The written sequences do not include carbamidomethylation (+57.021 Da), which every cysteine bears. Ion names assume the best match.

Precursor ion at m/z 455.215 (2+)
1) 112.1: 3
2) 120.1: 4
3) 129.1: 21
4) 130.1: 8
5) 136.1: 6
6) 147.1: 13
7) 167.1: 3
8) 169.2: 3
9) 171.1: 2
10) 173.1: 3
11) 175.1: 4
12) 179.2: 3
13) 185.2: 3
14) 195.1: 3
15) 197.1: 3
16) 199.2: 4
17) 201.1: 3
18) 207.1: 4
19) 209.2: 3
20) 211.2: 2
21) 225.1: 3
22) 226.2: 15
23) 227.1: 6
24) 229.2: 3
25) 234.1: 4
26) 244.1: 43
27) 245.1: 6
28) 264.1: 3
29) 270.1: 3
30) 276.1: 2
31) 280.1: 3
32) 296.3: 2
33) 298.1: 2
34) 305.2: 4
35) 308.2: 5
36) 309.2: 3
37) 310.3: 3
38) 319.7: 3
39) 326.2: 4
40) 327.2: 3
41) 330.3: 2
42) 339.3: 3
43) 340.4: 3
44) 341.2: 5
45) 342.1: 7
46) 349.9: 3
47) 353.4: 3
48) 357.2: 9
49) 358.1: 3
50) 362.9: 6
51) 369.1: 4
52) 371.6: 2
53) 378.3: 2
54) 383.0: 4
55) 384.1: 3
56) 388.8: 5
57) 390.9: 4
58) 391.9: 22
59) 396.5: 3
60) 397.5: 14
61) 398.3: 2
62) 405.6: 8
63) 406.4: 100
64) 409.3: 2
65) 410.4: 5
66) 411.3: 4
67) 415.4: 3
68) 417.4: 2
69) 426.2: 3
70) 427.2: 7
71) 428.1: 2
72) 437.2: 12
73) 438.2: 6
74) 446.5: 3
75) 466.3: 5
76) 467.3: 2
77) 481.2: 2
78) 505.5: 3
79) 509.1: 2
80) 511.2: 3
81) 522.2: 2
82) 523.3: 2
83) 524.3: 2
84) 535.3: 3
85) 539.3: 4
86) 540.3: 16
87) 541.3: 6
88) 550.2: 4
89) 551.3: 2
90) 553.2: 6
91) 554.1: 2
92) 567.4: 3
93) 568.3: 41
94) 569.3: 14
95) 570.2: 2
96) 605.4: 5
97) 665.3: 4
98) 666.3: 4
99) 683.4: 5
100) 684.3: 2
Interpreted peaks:
y1 +K	147.1
y2 +P	244.1
y3 +L	357.2
y5 +TF	605.4
b4	553.2
b5 +L	666.3
y1-H2O	129.1
y2-H2O	226.2
b2-H3PO4	207.1
b3-H3PO4	308.2
b5-H3PO4	568.3
b6-H3PO4	665.3
precursor-H3PO4++	406.4
immonium F	120.1
y3 iso1	358.1
b4 iso1	554.1
b5-H3PO4 iso1	569.3
Plausible peptides:
* S[Phospho]HTFLPK: 0.85
* AGPAWIS[Phospho]K: 0.10
The evidence is split between these peptides.
Modified residues: phosphorylation on S1
Theoretical neutral mass: 908.4157 Da
Matched intensity: 47%
Bond coverage: 4 of 6
Measured neutral mass: 908.415 Da

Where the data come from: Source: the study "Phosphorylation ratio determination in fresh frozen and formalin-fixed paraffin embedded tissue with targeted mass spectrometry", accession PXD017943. The sample material stems from Homo sapiens. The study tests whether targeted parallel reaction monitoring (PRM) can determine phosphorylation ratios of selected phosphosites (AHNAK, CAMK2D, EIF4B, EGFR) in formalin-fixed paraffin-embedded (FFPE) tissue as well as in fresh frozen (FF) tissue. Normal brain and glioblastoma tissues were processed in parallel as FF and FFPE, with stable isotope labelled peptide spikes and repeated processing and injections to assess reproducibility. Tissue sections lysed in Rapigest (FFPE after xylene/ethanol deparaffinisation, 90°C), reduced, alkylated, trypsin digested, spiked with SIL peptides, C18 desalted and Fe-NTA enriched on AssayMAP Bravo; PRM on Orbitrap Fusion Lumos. Recorded for this sample: material: fresh frozen brain tissue; clinical group: normal brain. Mass spectrometer used: Orbitrap Fusion Lumos. Expect fragment mass errors of up to 0.5 m/z.